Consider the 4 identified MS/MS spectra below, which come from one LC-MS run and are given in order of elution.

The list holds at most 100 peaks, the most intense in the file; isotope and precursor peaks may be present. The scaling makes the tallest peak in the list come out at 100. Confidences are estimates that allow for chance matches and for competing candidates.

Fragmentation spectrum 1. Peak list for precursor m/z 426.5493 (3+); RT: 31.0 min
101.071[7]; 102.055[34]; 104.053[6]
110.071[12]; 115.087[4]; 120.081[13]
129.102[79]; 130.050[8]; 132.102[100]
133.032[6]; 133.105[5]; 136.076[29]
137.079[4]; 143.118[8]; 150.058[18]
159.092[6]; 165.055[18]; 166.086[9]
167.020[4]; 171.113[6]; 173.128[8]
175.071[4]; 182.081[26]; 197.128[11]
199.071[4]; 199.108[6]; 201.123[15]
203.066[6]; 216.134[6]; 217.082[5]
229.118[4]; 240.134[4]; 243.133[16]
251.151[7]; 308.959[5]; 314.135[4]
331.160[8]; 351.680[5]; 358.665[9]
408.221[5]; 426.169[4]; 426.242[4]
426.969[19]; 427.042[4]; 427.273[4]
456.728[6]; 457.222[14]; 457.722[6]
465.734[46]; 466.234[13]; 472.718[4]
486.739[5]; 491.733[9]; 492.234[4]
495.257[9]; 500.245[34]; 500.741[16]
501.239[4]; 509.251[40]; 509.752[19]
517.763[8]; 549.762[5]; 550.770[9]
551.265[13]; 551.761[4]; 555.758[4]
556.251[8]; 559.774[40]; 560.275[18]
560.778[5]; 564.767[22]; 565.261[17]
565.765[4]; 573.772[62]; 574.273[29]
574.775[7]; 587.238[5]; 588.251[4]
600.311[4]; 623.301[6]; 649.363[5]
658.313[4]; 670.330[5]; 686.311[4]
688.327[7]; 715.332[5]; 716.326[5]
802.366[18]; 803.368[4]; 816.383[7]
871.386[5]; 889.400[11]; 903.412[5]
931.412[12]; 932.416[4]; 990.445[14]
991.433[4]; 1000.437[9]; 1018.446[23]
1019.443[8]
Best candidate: KSDQSRLDSEL
Reliability: 0.99
Alternatives: none found
Molecular formula: C51H88N16O22; Share of listed intensity explained: 43%; Organism: Homo sapiens; Residues the ladder does not order: K1-S2, Q4-R6
Fragment matches:
- immonium Q, 101.071
- immonium E, 102.055
- y1, 132.102
- y1 isotope, 133.105
- b3^2+, 166.086
- b2-17, 199.108
- b2, 216.134
- y2-18, 243.133
- b3-17, 314.135
- b3, 331.160
- b6^2+, 351.680
- b7^2+, 408.221
- b8-18^2+, 456.728
- b8-17^2+, 457.222
- b8-17^2+ isotope, 457.722
- b8^2+, 465.734
- b8^2+ isotope, 466.234
- b9-18^2+, 500.245
- b9^2+, 509.251
- b9^2+ isotope, 509.752
- b10-18^2+, 564.767
- b10-17^2+, 565.261
- b10-17^2+ isotope, 565.765
- b10^2+, 573.772
- b10^2+ isotope, 574.273
- b10^2+ 2nd isotope, 574.775

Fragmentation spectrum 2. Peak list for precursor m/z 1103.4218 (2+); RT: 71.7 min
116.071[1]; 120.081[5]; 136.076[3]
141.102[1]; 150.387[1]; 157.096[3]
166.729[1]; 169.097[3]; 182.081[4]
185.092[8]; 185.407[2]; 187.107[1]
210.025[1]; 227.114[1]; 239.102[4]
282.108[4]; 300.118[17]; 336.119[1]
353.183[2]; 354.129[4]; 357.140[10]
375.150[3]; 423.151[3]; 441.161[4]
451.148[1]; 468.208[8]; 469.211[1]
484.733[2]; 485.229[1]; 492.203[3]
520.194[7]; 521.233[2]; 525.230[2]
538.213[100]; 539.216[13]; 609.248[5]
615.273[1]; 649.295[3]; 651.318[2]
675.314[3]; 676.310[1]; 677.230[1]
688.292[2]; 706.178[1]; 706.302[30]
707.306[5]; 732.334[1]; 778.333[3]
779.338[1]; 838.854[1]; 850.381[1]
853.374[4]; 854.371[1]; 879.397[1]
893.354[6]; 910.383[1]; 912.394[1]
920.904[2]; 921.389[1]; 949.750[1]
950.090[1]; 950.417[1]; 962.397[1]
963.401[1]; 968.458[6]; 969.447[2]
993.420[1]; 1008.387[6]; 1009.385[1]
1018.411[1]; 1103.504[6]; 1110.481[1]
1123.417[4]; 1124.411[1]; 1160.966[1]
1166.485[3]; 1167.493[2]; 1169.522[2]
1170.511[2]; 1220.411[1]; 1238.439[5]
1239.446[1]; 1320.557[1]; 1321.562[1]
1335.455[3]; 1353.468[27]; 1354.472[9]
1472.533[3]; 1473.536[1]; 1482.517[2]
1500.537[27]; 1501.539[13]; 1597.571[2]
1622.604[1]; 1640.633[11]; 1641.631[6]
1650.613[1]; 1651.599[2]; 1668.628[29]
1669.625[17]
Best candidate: SRFEEEDDDDDFPAPSDGY
Reliability: 0.99
Alternatives: none found
Molecular formula: C93H124N22O41; Share of listed intensity explained: 84%; Organism: Homo sapiens; Residues the ladder does not order: S1-E5
Fragment matches:
- immonium F, 120.081
- immonium Y, 136.076
- int. PA-28, 141.102
- int. PS-28, 157.096
- int. PA, 169.097
- y1, 182.081
- int. PS, 185.092
- b2-17, 227.114
- y2, 239.102
- int. PSD-18, 282.108
- int. PSD, 300.118
- y3-18, 336.119
- int. PAPS, 353.183
- y3, 354.129
- int. PSDG, 357.140
- y4-18, 423.151
- y4, 441.161
- int. PAPSD, 468.208
- int. PAPSD isotope, 469.211
- int. PAPSDG, 525.230
- y5, 538.213
- y5 isotope, 539.216
- y6, 609.248
- b5, 649.295
- b11^2+, 677.230
- y7-18, 688.292
- y7, 706.302
- y7 isotope, 707.306
- b6, 778.333
- b6 isotope, 779.338
- y8, 853.374
- y8 isotope, 854.371
- b7, 893.354
- b8, 1008.387
- b8 isotope, 1009.385
- b9, 1123.417
- b9 isotope, 1124.411
- b10, 1238.439
- b10 isotope, 1239.446
- b11-18, 1335.455
- b11, 1353.468
- b11 isotope, 1354.472
- a12, 1472.533
- a12 isotope, 1473.536
- b12-18, 1482.517
- b12, 1500.537
- b12 isotope, 1501.539
- b13, 1597.571
- a14, 1640.633
- a14 isotope, 1641.631
- b14-18, 1650.613
- b14-17, 1651.599
- b14, 1668.628
- b14 isotope, 1669.625

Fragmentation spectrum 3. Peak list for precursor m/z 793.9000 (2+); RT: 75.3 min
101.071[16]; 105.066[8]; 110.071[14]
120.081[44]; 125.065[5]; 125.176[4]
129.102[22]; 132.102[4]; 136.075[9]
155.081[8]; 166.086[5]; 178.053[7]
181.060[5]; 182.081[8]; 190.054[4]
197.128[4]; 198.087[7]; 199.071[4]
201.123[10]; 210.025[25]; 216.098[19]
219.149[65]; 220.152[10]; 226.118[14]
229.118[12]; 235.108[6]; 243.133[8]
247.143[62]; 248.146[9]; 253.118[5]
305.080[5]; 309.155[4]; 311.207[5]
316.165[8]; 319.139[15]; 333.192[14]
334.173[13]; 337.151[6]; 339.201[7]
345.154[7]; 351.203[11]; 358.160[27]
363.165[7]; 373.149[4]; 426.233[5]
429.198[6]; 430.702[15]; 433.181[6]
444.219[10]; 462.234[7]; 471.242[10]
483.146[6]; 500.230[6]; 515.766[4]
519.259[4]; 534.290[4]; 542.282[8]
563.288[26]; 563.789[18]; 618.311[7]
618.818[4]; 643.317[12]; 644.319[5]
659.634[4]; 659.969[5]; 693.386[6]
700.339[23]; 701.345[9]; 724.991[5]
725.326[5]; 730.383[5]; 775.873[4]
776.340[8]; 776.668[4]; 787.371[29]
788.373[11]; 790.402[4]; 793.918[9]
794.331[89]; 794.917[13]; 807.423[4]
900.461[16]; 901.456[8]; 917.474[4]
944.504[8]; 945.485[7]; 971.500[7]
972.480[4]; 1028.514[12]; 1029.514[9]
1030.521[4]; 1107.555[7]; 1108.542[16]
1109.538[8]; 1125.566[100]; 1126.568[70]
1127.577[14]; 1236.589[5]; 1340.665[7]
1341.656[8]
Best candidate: VFSQPGALSGPINHY
Reliability: 0.99
Alternatives: none found
Molecular formula: C73H107N19O21; Share of listed intensity explained: 63%; Organism: Homo sapiens; Residues the ladder does not order: V1-F2, P11-I12
Fragment matches:
- immonium Q, 101.071
- immonium H, 110.071
- immonium F, 120.081
- immonium Y, 136.075
- int. PG, 155.081
- y1, 182.081
- int. SQ-18, 198.087
- int. LS, 201.123
- int. SQ, 216.098
- a2, 219.149
- a2 isotope, 220.152
- int. QP, 226.118
- int. FS, 235.108
- b2, 247.143
- b2 isotope, 248.146
- b3-18, 316.165
- y2, 319.139
- b3, 334.173
- int. PGAL, 339.201
- int. FSQ-18, 345.154
- int. FSQ, 363.165
- int. PGALS, 426.233
- y3, 433.181
- b4-18, 444.219
- b4, 462.234
- y11^2+, 563.288
- y11^2+ isotope, 563.789
- y12-18^2+, 618.311
- y12-18^2+ isotope, 618.818
- y5, 643.317
- y5 isotope, 644.319
- y6, 700.339
- y6 isotope, 701.345
- y7, 787.371
- y7 isotope, 788.373
- y8, 900.461
- y9, 971.500
- y10, 1028.514
- y10 isotope, 1029.514
- y10 2nd isotope, 1030.521
- y11-18, 1107.555
- y11-17, 1108.542
- y11-17 isotope, 1109.538
- y11, 1125.566
- y11 isotope, 1126.568
- y11 2nd isotope, 1127.577
- y12-17, 1236.589
- y13, 1340.665

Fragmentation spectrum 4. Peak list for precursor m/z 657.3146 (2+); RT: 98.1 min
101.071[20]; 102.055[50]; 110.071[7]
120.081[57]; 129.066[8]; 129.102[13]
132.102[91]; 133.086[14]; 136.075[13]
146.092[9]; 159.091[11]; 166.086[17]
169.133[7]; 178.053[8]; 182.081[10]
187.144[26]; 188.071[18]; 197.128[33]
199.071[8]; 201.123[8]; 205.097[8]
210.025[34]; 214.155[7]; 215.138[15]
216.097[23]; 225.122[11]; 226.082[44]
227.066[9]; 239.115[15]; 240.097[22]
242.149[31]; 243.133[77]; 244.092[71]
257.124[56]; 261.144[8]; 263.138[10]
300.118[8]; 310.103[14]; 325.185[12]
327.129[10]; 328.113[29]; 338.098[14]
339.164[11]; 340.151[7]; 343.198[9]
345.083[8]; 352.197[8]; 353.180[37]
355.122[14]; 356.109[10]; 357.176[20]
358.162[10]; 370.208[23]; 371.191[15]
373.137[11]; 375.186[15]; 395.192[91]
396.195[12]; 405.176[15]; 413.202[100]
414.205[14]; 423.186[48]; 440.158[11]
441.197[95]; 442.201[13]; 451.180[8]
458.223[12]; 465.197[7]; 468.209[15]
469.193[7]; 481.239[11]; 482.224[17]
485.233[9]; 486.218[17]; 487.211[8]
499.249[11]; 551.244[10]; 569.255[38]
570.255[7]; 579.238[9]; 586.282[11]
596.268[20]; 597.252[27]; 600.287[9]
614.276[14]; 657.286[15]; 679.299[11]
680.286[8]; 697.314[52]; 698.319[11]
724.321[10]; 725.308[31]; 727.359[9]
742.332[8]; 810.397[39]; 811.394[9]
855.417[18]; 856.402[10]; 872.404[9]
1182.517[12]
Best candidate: [Gln->pyro-Glu]-QDTIQQLENEL
Reliability: 0.99
Alternatives: none found
Molecular formula: C55H88N14O23; Share of listed intensity explained: 50%; Organism: Homo sapiens; Residues the ladder does not order: Q1-D2
Fragment matches:
- immonium Q, 101.071
- immonium E, 102.055
- y1, 132.102
- a2, 199.071
- b2, 227.066
- y2-18, 243.133
- y2, 261.144
- a3, 300.118
- b3-18, 310.103
- int. TIQ-18, 325.185
- b3, 328.113
- int. TIQ, 343.198
- int. QLE-18, 353.180
- int. ENE-18, 355.122
- y3-18, 357.176
- y3-17, 358.162
- int. IQQ, 370.208
- int. QLE, 371.191
- int. ENE, 373.137
- y3, 375.186
- a4, 413.202
- a4 isotope, 414.205
- b4-18, 423.186
- b4, 441.197
- b4 isotope, 442.201
- int. DTIQ, 458.223
- int. QLEN, 485.233
- y4-18, 486.218
- int. QQLE, 499.249
- b5-18, 551.244
- b5, 569.255
- b5 isotope, 570.255
- y5-17, 600.287
- b6-18, 679.299
- b6-17, 680.286
- b6, 697.314
- b6 isotope, 698.319
- y6-18, 727.359
- b7, 810.397
- b7 isotope, 811.394
- y7-18, 855.417
- y7-17, 856.402
- b10, 1182.517

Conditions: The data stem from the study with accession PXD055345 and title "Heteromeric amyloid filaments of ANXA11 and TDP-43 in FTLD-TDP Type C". The sample comes from Homo sapiens. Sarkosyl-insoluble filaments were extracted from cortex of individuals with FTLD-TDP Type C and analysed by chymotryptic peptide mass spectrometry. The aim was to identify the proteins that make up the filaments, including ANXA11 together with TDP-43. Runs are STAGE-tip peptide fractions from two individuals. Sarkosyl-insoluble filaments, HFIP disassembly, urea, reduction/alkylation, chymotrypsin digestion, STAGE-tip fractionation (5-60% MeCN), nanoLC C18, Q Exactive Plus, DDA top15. Conditions of this sample: material: prefrontal cortex, sarkosyl-insoluble filament extract; clinical group: FTLD-TDP type C; extract: sarkosyl-insoluble, chymotrypsin digest; fraction: 1. The digestion used chymotrypsin. Acquired on Q Exactive Plus with HCD.